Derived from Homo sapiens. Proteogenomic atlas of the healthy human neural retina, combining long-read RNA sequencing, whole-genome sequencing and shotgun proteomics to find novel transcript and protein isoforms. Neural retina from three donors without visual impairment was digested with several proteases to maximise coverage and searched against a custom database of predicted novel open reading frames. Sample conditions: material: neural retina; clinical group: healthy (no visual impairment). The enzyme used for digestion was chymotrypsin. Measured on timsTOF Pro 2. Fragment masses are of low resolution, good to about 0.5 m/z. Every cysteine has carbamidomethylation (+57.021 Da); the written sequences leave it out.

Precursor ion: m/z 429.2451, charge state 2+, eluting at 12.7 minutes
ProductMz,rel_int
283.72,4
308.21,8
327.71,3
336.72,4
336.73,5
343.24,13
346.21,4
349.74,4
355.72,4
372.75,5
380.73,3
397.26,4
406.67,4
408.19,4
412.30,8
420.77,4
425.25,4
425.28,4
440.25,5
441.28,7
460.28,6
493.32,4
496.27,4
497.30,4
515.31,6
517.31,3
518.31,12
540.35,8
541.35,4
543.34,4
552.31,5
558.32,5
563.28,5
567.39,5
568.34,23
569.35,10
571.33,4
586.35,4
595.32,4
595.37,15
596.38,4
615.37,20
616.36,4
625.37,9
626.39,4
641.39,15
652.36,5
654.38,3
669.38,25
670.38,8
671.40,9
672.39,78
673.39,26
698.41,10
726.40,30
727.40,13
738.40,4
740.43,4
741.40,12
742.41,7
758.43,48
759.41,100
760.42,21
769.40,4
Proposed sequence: VSRPQTGL, firm
Modified residues: none | Mass error: -1.2 ppm | Matched intensity: 36% | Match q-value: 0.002 | From protein: 26S proteasome regulatory subunit 6B (PSMC4, P43686) | Residues: 20-27 | Protein's organism: Homo sapiens | Measured neutral mass: 856.476 Da | Termini: one end was not made by the enzyme | Order not fixed by the main ion series: none
Annotated peaks: y5 = 515.31; y6 = 671.40; y7 = 758.43; b3 = 343.24; b4 = 440.25; b5 = 568.34; b6 = 669.38; b7 = 726.40; y5-H2O = 497.30; y6-NH3 = 654.38; y7-H2O = 740.43; y7-NH3 = 741.40; b6-NH3 = 652.36; a6 = 641.39; a7 = 698.41; b5 M+1 = 569.35; b6 M+1 = 670.38; b7 M+1 = 727.40; y7-NH3 M+1 = 742.41